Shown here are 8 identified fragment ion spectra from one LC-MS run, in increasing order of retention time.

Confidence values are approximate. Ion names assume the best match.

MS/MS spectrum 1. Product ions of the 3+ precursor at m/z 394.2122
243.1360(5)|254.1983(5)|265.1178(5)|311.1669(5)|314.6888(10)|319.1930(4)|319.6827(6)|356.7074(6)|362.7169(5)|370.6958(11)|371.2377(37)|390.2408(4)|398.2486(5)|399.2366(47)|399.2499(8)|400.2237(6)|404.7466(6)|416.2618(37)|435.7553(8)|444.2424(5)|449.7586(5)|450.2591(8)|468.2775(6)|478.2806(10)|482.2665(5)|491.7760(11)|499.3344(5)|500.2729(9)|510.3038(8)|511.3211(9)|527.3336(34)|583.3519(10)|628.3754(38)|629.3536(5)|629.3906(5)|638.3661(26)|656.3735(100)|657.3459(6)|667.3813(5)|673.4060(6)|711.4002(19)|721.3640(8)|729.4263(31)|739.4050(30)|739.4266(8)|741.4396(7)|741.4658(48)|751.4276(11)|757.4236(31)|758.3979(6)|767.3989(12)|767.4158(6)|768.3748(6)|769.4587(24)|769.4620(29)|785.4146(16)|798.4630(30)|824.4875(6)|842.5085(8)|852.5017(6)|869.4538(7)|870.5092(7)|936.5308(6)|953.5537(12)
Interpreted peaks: 265.1178 y2-H2O | 319.6827 b5-H2O^2 | 371.2377 a3 | 399.2366 b3 | 449.7586 b7^2 | 499.3344 a4 | 500.2729 b8^2 | 510.3038 b4-NH3 | 527.3336 b4 | 628.3754 a5 | 638.3661 b5-H2O | 656.3735 b5 | 741.4658 a6 | 769.4587 b6
First choice: RLEKEIETY, confident, 99%

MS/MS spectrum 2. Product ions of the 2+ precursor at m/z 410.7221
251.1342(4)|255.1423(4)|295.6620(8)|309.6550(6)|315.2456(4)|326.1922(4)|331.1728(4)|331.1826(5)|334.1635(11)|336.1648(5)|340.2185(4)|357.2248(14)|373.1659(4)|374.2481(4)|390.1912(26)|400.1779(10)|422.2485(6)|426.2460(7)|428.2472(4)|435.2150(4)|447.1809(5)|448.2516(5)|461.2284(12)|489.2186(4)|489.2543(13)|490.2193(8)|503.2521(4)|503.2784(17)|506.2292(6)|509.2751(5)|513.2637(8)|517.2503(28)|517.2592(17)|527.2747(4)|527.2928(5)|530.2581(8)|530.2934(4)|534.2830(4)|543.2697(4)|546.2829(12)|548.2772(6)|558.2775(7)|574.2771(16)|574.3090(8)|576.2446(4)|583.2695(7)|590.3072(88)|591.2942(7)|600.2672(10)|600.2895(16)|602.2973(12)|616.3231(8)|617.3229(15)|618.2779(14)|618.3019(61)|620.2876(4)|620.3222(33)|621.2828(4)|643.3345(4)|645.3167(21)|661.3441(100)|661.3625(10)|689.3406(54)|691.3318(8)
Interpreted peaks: 309.6550 b5^2 | 336.1648 b6-H2O^2 | 357.2248 b3 | 517.2592 b4 | 590.3072 a5 | 600.2895 b5-H2O | 618.3019 b5 | 620.3222 y5 | 661.3441 a6 | 689.3406 b6
First choice: SLRC(cam)TAL, confident, 99%

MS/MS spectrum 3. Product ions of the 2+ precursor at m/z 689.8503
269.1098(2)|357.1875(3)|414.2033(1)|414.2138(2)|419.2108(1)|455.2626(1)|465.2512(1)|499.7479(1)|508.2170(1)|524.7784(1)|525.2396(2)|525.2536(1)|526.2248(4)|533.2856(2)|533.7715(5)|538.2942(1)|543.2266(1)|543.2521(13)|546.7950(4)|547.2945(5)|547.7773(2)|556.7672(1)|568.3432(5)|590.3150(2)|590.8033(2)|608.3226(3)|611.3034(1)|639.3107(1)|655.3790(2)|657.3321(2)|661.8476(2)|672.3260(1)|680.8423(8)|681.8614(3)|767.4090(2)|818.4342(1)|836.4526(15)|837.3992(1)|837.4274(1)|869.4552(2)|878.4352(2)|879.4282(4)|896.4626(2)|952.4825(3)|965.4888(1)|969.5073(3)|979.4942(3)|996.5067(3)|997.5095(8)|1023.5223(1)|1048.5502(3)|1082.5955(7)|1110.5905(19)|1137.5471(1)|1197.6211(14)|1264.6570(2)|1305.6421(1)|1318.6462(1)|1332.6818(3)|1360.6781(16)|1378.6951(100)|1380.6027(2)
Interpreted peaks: 269.1098 y2 | 357.1875 b4 | 414.2138 b5 | 455.2626 internal PKQT | 525.2396 b6-H2O | 526.2248 b6-NH3 | 543.2521 b6 | 546.7950 b11-H2O^2 | 547.2945 b11-NH3^2 | 568.3432 internal PKQTI | 590.3150 b12-H2O^2 | 590.8033 b12-NH3^2 | 611.3034 y5 | 655.3790 internal PKQTIS | 680.8423 p-H2O^2 | 818.4342 y7-H2O | 836.4526 y7 | 878.4352 b9-H2O | 879.4282 b9-NH3 | 896.4626 b9 | 965.4888 y8 | 969.5073 a10 | 979.4942 b10-H2O | 997.5095 b10 | 1082.5955 a11 | 1110.5905 b11 | 1197.6211 b12 | 1264.6570 y11 | 1378.6951 p
First choice: GGKNGEPKQTISY, confident, 99%

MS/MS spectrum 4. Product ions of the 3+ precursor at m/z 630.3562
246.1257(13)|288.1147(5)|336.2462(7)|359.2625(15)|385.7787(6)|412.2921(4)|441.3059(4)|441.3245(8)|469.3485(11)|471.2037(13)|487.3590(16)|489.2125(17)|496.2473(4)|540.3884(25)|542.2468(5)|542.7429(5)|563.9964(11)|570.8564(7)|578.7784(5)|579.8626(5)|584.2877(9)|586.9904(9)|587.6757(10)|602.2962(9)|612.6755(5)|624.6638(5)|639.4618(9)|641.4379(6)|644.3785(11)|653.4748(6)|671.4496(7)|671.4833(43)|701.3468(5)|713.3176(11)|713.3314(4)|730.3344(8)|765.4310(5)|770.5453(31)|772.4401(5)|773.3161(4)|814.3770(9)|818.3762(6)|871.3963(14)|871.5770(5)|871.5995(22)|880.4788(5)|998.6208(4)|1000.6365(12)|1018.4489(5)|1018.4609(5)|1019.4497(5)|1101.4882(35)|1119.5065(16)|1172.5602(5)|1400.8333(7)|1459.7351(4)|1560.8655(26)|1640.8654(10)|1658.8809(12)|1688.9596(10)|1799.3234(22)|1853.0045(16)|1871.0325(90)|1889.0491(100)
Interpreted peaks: 336.2462 y6^2 | 359.2625 y3 | 385.7787 y7^2 | 412.2921 internal VAIK | 469.3485 y4-H2O | 471.2037 b4-H2O | 487.3590 y4 | 489.2125 b4 | 570.8564 y11-H2O^2 | 579.8626 y11^2 | 584.2877 b5-H2O | 602.2962 b5 | 644.3785 y12^2 | 671.4833 y6 | 713.3314 b6-H2O | 770.5453 y7 | 814.3770 b7-H2O | 871.3963 b8-H2O | 871.5995 y8 | 1000.6365 y9 | 1018.4489 b9 | 1019.4497 b9 iso1 | 1101.4882 b10-H2O | 1119.5065 b10 | 1400.8333 y13 | 1560.8655 y14 | 1640.8654 b15-H2O | 1658.8809 b15 | 1688.9596 y15 | 1889.0491 p
First choice: Q(deam)AKC(cam)LETGETVAIKKVL, confident, 99%

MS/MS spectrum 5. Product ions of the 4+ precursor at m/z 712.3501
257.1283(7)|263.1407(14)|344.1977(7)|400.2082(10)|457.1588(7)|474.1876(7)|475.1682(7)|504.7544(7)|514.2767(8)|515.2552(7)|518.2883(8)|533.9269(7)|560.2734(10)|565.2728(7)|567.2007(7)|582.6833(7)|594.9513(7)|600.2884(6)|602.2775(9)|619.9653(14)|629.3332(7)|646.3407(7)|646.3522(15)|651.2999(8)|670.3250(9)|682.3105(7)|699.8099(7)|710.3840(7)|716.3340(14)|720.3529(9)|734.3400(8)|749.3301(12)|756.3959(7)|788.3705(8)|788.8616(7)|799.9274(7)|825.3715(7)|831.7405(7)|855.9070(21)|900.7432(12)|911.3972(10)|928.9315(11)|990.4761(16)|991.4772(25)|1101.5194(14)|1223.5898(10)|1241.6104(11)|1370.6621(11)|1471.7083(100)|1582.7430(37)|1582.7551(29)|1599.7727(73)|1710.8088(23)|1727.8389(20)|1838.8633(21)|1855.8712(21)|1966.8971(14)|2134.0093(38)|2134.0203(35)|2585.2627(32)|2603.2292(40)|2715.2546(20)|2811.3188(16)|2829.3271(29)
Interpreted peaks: 263.1407 y2 | 474.1876 internal QSEE | 475.1682 internal TEDE | 518.2883 b4 | 533.9269 y13^3 | 560.2734 b9^2 | 629.3332 b5-NH3 | 646.3522 b5 | 734.3400 y18^3 | 756.3959 y6 | 855.9070 y14-NH3^2 | 991.4772 b8 | 1101.5194 b9-H2O | 1223.5898 y10-H2O | 1241.6104 y10 | 1370.6621 y11 | 1471.7083 y12 | 1582.7430 y13-NH3 | 1599.7727 y13 | 1710.8088 y14-NH3 | 1727.8389 y14 | 1838.8633 y15-NH3 | 1855.8712 y15 | 1966.8971 y16-H2O | 2715.2546 y22-H2O
First choice: IEKFQSEEQQQTEDELQDKIHPF, probable, 90%

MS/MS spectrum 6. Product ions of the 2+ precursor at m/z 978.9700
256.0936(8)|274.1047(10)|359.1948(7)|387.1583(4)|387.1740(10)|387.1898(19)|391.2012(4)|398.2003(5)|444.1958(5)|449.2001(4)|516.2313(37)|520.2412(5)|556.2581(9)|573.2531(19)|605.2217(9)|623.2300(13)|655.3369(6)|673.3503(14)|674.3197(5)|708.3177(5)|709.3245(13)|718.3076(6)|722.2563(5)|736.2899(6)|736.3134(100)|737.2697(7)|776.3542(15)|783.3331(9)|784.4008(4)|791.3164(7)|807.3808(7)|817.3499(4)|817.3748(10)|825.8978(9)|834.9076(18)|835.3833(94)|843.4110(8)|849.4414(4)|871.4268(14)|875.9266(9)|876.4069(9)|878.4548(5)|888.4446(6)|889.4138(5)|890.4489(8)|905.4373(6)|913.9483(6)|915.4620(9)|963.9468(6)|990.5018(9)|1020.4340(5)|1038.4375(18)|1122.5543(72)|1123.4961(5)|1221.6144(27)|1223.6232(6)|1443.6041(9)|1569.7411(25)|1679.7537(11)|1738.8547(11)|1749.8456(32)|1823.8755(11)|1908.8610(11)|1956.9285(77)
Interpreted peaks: 256.0936 b3-H2O | 274.1047 b3 | 359.1948 a4 | 387.1898 b4 | 516.2313 b5 | 573.2531 b6 | 708.3177 a7 | 718.3076 b7-H2O | 736.3134 b7 | 817.3748 b8-H2O | 825.8978 b16-H2O^2 | 834.9076 b16^2 | 835.3833 b8 | 875.9266 b17-NH3^2 | 1122.5543 y11 | 1221.6144 y12 | 1749.8456 b17-H2O | 1823.8755 y18-H2O | 1956.9285 p
First choice: DSAIEGYVPLQHGAETVGN, probable, 90%

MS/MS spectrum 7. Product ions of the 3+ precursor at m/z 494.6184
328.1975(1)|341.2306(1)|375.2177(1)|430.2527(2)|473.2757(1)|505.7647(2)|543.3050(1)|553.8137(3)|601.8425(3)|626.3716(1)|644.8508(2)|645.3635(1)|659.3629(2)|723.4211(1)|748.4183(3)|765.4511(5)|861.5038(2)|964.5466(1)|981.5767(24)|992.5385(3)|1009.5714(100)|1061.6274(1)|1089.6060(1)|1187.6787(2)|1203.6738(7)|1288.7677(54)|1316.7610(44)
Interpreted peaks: 341.2306 b3 | 473.2757 y4 | 553.8137 b10^2 | 748.4183 b7-NH3 | 765.4511 b7 | 981.5767 a9 | 992.5385 b9-NH3 | 1009.5714 b9 | 1089.6060 b10-NH3 | 1203.6738 b11 | 1288.7677 a12 | 1316.7610 b12
First choice: ARLPNGRPFPPLF, confident, 99%

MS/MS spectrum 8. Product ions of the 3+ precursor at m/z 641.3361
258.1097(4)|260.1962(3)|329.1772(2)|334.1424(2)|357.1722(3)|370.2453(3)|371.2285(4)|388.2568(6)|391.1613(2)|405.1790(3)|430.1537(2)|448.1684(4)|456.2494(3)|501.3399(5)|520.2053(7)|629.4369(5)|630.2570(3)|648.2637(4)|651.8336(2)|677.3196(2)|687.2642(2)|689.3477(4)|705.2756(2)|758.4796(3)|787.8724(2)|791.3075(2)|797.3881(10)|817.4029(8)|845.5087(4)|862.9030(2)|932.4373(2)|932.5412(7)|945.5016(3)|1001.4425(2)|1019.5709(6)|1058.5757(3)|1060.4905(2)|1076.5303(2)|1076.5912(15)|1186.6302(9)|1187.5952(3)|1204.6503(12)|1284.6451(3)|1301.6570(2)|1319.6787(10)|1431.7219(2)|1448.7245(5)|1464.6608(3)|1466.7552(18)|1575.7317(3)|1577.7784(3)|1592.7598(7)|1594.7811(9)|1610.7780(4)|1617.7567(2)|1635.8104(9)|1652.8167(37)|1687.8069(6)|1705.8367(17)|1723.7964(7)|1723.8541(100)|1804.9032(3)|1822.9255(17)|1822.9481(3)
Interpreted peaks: 258.1097 internal AGE | 260.1962 y2 | 334.1424 internal GEF | 370.2453 y3-H2O | 371.2285 y3-NH3 | 388.2568 y3 | 391.1613 internal FDQ | 405.1790 internal AGEF | 456.2494 b5 | 501.3399 y4 | 520.2053 internal EFDQ | 629.4369 y5 | 651.8336 y12-NH3^2 | 758.4796 y6 | 845.5087 y7 | 932.5412 y8 | 1019.5709 y9 | 1058.5757 y10-H2O | 1076.5912 y10 | 1186.6302 y11-H2O | 1204.6503 y11 | 1301.6570 y12-H2O | 1319.6787 y12 | 1448.7245 y13-H2O | 1466.7552 y13 | 1577.7784 y14-H2O | 1635.8104 y15-NH3 | 1652.8167 y15 | 1705.8367 y16-H2O | 1723.8541 y16 | 1804.9032 y17-H2O | 1822.9255 y17
First choice: VVAGEFDQGSSSEKIQKL, confident, 99%

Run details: The sample was obtained from Arabidopsis thaliana. Cleavage enzyme: chymotrypsin.